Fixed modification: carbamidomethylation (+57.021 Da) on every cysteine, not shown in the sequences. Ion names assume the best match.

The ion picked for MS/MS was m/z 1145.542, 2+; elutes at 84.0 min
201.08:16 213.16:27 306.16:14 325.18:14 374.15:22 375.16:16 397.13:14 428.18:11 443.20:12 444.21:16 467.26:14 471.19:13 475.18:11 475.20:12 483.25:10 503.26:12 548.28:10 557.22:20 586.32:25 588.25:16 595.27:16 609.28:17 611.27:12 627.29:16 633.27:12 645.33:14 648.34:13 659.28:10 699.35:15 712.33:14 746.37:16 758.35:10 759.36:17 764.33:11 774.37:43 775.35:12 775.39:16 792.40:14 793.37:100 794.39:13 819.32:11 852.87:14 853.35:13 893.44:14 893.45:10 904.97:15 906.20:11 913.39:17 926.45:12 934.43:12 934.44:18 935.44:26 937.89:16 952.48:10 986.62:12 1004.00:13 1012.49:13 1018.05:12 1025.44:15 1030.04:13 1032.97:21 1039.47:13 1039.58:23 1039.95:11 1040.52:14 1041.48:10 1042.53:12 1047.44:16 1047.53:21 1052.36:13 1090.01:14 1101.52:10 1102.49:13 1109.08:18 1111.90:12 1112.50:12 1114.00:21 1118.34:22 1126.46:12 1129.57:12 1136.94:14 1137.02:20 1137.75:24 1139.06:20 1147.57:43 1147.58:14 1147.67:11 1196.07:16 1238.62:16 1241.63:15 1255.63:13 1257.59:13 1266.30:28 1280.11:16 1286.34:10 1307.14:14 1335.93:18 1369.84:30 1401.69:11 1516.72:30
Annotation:
774.37 b7
1516.72 y12
213.16 b2
1137.02 precursor-NH3 2+
609.28 b6-H2O
627.29 b6
775.39 y6-NH3
746.37 a7
306.16 y2
1040.52 y8
792.40 y6
1039.47 y17 2+
893.45 y7
548.28 y4
Candidate: LVDDPSFPYESFTFPELMR - probable
Modifications: none
Molecular formula: C107H152N22O32S
Explained intensity: 16%
Bond coverage: 8 of 18
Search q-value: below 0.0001
From protein: Beta-hexosaminidase subunit alpha (HEXA, P06865)
Location: 205-223
Residues the ladder does not order: L1-V2, D3-S6, P8-S11, F14-P15, E16-L17, M18-R19

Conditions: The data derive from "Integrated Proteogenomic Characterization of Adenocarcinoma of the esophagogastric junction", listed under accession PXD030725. The origin of the sample is Homo sapiens. Experimental condition: material: esophagogastric junction tissue. The proteins were cleaved with trypsin. Run on autoflex.